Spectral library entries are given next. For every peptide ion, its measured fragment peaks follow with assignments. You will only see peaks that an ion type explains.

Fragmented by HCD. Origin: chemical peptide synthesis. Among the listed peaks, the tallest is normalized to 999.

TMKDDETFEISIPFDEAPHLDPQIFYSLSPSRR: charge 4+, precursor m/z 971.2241
120.081 190 imm F
175.119 129 y(1)+
205.100 86 a(2)+
217.133 79 internal PF-CO
235.117 80 internal PH
245.128 65 internal PF
277.117 84 internal FE
360.153 183 internal PFD
378.165 64 internal ETF
463.231 191 internal PHLD
476.213 84 b(4)+
489.197 170 internal PFDE
549.227 130 b(9)++
560.234 122 internal PFDEA
591.244 76 b(5)+
605.986 103 y(15)+++
638.341 244 y(16)+++
640.282 78 b(11)-H2O++
649.286 69 b(11)++
705.034 68 y(18)+++
720.281 92 b(6)+
725.895 998 y(12)++
783.406 127 y(13)++
821.334 118 b(7)+
824.751 701 y(21)+++
839.947 135 y(14)++
908.485 105 y(15)++
948.489 67 y(8)-NH3+
957.008 728 y(16)++
968.400 129 b(8)+
992.522 212 y(17)++
1048.529 74 y(18)-NH3++
1057.044 184 y(18)++
1097.445 220 b(9)+
1114.565 110 y(19)++
1210.540 78 b(10)+
1228.109 79 y(21)-NH3++
1236.620 999 y(21)++
1279.547 156 b(11)-H2O+
1336.680 120 y(23)++
1450.781 435 y(12)+
Estimated confidence: 99%

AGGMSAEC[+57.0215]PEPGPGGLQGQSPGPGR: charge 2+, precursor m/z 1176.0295
133.043 53 imm C(cam)
155.082 46 internal PG
159.076 57 internal SA
175.119 65 y(1)+
186.087 89 b(3)+
212.103 50 internal GPG
227.103 102 internal PE
258.090 73 internal C[+57.0215]P
269.124 45 internal GPGG
270.109 42 internal SAE-H2O
288.119 79 internal SAE
290.081 123 internal EC[+57.0215]
312.167 46 y(3)-NH3+
329.194 79 y(3)+
361.117 80 internal AEC[+57.0215]
369.123 43 internal EC[+57.0215]P-H2O
386.149 58 b(5)-H2O+
386.215 77 y(4)+
387.133 208 internal EC[+57.0215]P
404.160 72 b(5)+
448.151 58 internal SAEC[+57.0215]
466.243 99 y(5)-NH3+
475.197 49 b(6)+
479.263 68 internal PGPGGL
483.267 602 y(5)+
570.300 270 y(6)+
586.230 78 b(7)-H2O+
681.351 291 y(15)++
698.362 56 y(7)+
755.380 262 y(8)+
866.415 50 y(9)-NH3+
883.438 143 y(9)+
996.520 54 y(10)+
1053.542 89 y(11)+
1207.619 210 y(13)+
1264.640 123 y(14)+
1343.686 39 y(15)-H2O+
1344.668 127 y(15)-NH3+
1361.693 999 y(15)+
1490.731 38 y(16)+
1587.788 401 y(17)+
1747.830 63 y(18)+
Estimated confidence: 99%